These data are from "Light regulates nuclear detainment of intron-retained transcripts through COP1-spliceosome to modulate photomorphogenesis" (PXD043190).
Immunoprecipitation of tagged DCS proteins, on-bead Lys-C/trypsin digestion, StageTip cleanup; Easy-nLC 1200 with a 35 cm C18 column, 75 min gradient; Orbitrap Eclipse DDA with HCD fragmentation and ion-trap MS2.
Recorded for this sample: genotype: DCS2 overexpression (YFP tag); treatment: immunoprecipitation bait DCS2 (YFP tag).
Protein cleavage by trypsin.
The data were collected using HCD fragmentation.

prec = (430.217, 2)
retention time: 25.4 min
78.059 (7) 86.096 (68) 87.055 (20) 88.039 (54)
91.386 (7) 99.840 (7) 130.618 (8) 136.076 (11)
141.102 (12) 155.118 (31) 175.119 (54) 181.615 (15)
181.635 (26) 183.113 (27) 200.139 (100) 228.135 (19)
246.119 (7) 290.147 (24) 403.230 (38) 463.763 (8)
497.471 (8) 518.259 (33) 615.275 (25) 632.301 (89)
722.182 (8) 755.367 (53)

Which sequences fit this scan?
NLNDLDR
Posterior probability: 0.99

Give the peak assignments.
175.119 (y1), 290.147 (y2), 403.230 (y3), 518.259 (y4), 632.301 (y5), 228.135 (b2), 615.275 (y5-NH3), 87.055 (a1), 200.139 (a2), 86.096 (imm L/I), 88.039 (imm D)

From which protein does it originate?
Endoglucanase 25 (KOR, Q38890), residues 27 to 33; number of other genes with the same peptide: 1.

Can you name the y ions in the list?
y1, y2, y3, y4 and y5.

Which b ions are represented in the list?
b2.

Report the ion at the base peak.
m/z 200.139 = a2; the first 2 residues (NL), charge 1+, minus CO.